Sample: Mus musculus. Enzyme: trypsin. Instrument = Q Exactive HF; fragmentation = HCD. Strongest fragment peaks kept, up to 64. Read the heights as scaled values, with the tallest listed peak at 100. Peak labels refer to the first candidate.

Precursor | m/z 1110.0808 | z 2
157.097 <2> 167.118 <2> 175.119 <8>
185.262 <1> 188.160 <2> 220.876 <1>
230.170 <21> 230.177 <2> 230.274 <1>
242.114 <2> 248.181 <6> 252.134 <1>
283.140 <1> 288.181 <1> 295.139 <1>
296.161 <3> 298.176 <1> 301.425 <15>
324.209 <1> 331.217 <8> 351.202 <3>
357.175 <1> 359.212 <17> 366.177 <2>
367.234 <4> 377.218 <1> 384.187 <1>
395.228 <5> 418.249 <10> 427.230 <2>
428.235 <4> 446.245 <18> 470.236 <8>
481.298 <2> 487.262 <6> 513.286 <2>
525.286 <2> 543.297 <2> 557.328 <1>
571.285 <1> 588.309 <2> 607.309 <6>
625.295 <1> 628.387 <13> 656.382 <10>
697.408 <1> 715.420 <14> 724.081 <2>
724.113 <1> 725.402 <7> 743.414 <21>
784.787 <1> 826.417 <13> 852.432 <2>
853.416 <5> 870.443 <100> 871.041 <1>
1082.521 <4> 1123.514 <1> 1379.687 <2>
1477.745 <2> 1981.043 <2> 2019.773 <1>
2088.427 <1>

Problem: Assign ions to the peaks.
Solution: y1 at 175.119 | intact tag at 230.170 | PGS internal at 242.114 | PGGA internal at 283.140 | PPT internal at 296.161 | SPL internal at 298.176 | a1 at 331.217 | b1 at 359.212 | PGGAT internal at 384.187 | PLSP internal at 395.228 | a2 at 418.249 | b2-18 at 428.235 | b2 at 446.245 | y5-17 at 470.236 | y5 at 487.262 | b3-18 at 525.286 | b3 at 543.297 | y6-17 at 571.285 | y6 at 588.309 | PPTVPD internal at 607.309 | a4 at 628.387 | b4 at 656.382 | a5 at 715.420 | b5-18 at 725.402 | b5 at 743.414 | y10-18 at 852.432 | y10-17 at 853.416 | y10 at 870.443 | y12 at 1082.521 | y15 at 1379.687

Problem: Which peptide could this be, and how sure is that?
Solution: [TMT6plex]-ESPLSPPTVPDPGGATPGSAR
Posterior probability: 99%

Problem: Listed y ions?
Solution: y1, y5, y6, y10, y12 and y15.

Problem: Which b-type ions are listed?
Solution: b1, b2, b3, b4 and b5.

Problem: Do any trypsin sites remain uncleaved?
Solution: No missed cleavages.